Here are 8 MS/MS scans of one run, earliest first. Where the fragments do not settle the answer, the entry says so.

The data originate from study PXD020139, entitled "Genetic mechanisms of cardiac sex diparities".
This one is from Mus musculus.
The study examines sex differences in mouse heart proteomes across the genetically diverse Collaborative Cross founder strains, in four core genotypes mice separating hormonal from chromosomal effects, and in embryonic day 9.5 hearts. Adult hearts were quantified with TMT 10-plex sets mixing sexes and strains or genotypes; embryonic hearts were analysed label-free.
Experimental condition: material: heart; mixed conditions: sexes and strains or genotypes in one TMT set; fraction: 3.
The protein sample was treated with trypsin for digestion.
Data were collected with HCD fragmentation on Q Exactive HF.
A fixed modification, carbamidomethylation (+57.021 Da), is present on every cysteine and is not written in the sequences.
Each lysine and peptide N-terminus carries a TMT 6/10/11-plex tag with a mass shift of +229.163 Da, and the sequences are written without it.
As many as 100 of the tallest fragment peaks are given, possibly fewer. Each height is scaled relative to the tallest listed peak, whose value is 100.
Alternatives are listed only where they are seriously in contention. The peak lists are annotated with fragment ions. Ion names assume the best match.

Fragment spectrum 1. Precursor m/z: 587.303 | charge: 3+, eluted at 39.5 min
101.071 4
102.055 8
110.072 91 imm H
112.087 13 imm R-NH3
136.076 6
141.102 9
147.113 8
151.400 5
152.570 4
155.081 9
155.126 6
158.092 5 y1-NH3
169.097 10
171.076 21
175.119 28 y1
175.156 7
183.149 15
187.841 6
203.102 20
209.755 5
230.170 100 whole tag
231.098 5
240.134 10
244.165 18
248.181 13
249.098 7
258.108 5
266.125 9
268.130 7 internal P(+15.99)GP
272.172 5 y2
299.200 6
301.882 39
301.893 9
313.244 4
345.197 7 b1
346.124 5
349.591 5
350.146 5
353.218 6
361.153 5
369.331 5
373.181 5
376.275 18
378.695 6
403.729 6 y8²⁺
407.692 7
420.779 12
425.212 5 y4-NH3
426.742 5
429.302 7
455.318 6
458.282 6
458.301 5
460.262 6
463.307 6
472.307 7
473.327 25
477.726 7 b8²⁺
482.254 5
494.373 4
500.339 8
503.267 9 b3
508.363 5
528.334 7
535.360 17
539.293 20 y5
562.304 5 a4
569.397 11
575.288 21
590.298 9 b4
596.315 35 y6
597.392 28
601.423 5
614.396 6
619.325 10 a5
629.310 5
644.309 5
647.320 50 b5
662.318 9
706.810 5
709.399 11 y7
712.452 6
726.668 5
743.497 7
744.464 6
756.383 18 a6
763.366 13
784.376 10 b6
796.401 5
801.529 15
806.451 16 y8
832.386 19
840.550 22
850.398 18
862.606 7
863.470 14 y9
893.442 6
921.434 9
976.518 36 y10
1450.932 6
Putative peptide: DGTSGHP(+15.99)GPIGPP(+15.99)GPR
Reliability: 75%

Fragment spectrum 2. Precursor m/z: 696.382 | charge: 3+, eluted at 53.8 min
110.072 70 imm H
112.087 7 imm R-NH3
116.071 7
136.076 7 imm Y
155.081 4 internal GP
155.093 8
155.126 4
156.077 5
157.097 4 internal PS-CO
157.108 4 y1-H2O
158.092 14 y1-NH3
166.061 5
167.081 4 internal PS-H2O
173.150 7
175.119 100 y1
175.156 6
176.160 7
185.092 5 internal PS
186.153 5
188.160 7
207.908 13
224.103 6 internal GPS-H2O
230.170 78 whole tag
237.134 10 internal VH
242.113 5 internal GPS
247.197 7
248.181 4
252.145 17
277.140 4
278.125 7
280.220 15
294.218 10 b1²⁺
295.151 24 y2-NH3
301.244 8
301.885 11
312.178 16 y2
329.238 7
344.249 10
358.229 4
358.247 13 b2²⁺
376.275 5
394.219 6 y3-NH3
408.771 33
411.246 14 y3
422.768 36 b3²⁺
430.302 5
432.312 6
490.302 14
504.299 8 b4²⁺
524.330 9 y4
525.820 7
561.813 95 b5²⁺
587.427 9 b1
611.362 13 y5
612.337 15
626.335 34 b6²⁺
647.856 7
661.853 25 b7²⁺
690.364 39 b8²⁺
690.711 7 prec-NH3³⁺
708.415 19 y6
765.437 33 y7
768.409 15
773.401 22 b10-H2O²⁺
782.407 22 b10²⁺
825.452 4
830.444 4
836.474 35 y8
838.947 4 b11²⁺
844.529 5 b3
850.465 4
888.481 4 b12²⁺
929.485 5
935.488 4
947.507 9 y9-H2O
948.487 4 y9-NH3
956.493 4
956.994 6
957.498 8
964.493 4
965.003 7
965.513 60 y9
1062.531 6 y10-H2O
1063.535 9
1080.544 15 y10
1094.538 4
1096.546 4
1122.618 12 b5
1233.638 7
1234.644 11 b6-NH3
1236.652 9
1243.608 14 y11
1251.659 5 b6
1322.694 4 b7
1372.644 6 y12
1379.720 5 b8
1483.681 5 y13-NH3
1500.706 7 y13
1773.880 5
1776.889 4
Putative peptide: KQEYDEAGPSIVHR
Reliability: 99%

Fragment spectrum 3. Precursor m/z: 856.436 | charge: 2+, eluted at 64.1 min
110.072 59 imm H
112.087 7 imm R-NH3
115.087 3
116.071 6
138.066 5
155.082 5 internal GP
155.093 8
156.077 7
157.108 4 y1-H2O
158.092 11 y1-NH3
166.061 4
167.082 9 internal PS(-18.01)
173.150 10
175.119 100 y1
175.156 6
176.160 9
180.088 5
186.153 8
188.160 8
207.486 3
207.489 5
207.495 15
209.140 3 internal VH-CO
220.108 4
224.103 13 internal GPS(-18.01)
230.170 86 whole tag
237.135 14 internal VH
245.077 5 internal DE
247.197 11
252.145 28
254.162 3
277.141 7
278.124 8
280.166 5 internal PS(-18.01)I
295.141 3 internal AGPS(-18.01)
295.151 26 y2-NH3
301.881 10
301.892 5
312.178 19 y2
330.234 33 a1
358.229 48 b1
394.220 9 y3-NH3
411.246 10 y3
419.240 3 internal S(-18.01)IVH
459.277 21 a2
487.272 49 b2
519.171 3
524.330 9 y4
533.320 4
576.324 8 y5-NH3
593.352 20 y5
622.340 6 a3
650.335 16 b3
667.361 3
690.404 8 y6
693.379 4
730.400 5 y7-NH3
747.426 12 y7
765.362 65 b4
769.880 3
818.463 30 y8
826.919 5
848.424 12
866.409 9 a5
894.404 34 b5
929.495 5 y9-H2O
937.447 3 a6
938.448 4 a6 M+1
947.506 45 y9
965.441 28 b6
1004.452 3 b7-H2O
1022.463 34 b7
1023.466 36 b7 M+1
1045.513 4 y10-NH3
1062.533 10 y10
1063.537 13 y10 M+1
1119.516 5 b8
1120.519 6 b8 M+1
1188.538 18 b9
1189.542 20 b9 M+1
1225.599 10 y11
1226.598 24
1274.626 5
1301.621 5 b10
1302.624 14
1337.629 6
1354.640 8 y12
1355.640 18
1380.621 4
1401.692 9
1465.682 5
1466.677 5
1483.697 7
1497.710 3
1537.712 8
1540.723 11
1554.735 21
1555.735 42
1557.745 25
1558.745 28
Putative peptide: QEYDEAGPS(-18.01)IVHR
Reliability: 90%

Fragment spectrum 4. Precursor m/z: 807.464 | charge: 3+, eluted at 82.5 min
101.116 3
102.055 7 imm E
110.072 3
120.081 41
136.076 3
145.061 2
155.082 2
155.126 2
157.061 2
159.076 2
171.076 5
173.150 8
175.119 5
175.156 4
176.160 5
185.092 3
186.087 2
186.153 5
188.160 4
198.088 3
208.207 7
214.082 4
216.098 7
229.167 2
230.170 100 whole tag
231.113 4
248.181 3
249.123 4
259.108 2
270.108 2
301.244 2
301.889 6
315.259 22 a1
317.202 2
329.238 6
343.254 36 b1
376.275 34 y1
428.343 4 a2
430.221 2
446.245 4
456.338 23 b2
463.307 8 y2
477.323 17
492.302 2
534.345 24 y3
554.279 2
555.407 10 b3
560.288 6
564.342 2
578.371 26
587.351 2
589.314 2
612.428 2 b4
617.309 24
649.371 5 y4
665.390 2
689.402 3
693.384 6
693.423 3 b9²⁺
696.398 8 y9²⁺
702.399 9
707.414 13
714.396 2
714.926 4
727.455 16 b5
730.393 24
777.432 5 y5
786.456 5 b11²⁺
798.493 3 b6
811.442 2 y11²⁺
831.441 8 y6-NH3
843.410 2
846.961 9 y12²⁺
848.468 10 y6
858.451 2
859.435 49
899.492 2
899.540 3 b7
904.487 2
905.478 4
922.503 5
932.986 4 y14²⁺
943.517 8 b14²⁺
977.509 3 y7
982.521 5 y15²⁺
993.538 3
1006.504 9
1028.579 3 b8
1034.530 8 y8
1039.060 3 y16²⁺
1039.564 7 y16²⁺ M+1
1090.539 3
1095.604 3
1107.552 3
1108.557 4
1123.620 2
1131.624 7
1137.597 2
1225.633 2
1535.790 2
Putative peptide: IIVGDATEKGEAQDASK selected as M+1
Reliability: 99%

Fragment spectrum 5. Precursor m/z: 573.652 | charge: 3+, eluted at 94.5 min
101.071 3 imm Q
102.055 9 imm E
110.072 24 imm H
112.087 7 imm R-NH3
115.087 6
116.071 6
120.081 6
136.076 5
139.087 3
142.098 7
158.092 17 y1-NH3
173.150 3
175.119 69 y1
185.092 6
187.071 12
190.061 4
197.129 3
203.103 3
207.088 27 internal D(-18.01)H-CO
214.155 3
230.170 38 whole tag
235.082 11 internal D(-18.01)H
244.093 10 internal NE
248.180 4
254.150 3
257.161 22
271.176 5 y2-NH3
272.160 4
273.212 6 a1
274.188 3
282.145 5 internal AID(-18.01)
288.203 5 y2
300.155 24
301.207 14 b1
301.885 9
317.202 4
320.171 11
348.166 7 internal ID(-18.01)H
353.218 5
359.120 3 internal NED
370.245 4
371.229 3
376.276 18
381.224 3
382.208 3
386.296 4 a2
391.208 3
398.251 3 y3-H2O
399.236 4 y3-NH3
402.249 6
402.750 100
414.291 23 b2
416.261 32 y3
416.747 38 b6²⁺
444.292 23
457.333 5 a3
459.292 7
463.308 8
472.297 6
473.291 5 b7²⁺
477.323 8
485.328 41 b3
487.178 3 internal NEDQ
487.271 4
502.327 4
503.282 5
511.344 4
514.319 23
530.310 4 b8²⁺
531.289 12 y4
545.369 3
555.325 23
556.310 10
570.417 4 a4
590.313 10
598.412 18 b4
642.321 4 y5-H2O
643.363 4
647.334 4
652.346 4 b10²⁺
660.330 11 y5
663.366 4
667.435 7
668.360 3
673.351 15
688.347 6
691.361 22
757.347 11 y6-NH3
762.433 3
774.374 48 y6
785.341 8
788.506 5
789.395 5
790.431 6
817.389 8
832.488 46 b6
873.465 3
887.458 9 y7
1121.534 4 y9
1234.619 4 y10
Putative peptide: ALAID(-18.01)HLNEDQLR
Reliability: 90%

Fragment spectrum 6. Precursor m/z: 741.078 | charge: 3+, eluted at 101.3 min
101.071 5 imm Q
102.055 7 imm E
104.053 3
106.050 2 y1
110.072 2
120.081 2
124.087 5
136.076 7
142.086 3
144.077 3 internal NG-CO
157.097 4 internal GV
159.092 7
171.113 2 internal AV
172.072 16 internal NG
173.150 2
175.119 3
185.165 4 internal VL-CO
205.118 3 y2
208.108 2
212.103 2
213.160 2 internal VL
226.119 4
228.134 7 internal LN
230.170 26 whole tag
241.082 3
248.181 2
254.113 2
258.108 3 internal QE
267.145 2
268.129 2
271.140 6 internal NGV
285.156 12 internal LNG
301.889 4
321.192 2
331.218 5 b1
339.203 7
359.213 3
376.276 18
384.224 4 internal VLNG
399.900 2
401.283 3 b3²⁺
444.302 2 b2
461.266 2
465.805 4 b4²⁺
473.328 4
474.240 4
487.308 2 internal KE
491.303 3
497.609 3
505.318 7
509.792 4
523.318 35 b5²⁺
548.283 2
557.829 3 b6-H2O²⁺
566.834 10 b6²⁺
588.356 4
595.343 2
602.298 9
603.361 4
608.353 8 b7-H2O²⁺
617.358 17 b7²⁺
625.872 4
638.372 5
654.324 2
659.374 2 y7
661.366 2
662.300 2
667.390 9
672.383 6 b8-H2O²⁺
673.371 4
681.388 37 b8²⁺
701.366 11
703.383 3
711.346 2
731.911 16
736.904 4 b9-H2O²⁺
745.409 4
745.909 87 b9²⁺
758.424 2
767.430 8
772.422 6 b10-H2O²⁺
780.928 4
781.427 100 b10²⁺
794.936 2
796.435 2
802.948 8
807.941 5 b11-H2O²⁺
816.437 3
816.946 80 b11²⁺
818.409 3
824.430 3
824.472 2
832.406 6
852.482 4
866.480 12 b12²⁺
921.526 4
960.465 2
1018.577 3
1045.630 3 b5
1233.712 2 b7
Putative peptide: TLKEDSTQEAAVLNGVS selected as M+1
Reliability: 99%

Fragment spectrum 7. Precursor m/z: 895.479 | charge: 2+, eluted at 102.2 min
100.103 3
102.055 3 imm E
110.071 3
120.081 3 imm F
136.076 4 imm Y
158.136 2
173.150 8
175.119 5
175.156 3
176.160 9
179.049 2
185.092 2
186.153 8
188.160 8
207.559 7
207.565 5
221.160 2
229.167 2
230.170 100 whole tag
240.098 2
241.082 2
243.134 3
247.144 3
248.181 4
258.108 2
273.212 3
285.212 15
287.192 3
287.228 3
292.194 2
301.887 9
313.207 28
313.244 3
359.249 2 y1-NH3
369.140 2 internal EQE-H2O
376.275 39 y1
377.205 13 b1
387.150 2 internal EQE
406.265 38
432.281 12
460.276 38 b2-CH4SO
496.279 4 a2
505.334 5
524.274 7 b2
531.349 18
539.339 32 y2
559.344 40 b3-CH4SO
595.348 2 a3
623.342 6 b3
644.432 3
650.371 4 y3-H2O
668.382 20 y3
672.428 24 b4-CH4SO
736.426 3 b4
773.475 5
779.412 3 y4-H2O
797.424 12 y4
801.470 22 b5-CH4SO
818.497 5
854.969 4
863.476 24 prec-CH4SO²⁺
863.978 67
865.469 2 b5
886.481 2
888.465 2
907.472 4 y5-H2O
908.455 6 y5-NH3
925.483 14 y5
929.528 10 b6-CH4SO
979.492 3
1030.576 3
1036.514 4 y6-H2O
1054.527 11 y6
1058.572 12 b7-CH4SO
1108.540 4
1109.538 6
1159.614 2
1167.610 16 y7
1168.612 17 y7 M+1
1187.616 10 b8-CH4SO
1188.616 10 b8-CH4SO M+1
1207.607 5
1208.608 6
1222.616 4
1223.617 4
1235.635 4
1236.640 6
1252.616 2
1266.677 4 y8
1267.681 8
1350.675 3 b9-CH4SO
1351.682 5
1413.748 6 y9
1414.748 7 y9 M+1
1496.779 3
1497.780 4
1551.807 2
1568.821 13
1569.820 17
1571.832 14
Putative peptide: M(+15.99)FVLEQEEYK
Reliability: 99%

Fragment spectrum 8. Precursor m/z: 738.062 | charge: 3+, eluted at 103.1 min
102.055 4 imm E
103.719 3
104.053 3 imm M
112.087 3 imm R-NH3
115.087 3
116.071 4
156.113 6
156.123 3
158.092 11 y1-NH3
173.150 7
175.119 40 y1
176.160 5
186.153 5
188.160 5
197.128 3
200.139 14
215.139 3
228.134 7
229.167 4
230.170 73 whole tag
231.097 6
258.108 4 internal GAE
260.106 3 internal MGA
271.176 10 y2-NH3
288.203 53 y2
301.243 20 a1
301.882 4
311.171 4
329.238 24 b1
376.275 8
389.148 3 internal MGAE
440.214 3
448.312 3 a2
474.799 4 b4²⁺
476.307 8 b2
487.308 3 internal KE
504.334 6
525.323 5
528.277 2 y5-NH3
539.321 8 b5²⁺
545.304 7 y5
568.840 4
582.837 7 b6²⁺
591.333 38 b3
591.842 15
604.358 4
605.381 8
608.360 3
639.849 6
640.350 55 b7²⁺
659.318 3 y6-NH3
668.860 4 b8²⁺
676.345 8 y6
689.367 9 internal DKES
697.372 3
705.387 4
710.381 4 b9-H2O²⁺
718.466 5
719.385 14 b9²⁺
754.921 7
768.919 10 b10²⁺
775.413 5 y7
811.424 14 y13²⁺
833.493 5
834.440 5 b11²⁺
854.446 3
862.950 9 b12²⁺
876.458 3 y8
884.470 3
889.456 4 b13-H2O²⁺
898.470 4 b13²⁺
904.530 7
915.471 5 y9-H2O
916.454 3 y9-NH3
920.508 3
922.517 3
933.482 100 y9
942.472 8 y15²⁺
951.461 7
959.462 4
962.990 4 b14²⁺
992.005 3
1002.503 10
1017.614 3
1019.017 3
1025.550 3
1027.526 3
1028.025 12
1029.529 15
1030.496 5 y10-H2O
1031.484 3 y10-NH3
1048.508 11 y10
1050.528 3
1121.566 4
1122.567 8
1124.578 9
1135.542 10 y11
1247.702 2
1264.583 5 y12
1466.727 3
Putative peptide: VFDKESN(+0.98)GTVMGAELR
Reliability: 99%